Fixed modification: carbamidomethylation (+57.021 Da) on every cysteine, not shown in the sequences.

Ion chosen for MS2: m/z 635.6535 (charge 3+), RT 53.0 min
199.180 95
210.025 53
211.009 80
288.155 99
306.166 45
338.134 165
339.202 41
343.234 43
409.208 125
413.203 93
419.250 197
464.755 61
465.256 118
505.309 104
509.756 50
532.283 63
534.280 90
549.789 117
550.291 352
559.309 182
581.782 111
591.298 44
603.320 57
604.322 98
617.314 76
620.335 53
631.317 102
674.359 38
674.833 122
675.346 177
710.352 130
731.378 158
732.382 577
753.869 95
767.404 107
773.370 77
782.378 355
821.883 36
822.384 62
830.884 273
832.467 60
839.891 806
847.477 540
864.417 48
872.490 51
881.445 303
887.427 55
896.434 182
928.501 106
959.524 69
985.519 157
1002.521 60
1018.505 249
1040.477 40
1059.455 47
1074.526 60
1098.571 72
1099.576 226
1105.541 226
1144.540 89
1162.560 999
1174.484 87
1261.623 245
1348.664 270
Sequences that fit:
#1 LLDGSASVGSHNFDTTKR | 99%
Molecular formula: C80H129N25O29
Calculated mass: 1903.9388 Da
Explained intensity: 52%
Cleavages seen: 14 of 17
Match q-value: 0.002
From protein: Collagen alpha-1(VI) chain (COL6A1, P12109)
Position in protein: 833-850
Protein's organism: Homo sapiens
Precursor neutral mass: 1903.939 Da
Cleavage: one end was not made by the enzyme
Stretches of unproven order: T15-R18
Interpreted peaks: 199.18 a2; 505.31 y4; 509.76 y8²⁺; 581.78 y10²⁺; 620.34 y5; 631.32 y11²⁺; 674.83 y12²⁺; 710.35 y13²⁺; 753.87 y14²⁺; 767.40 y6; 773.37 y15-H2O²⁺; 782.38 y15²⁺; 830.88 y16-H2O²⁺; 839.89 y16²⁺; 864.42 y7-NH3; 881.45 y7; 887.43 y17-H2O²⁺; 896.43 y17²⁺; 1018.51 y8; 1105.54 y9; 1144.54 y10-H2O; 1162.56 y10; 1261.62 y11; 1348.66 y12

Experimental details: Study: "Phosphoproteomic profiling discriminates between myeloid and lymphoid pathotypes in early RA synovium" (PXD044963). organism=Homo sapiens. Enzyme: trypsin. Spectra from Q Exactive.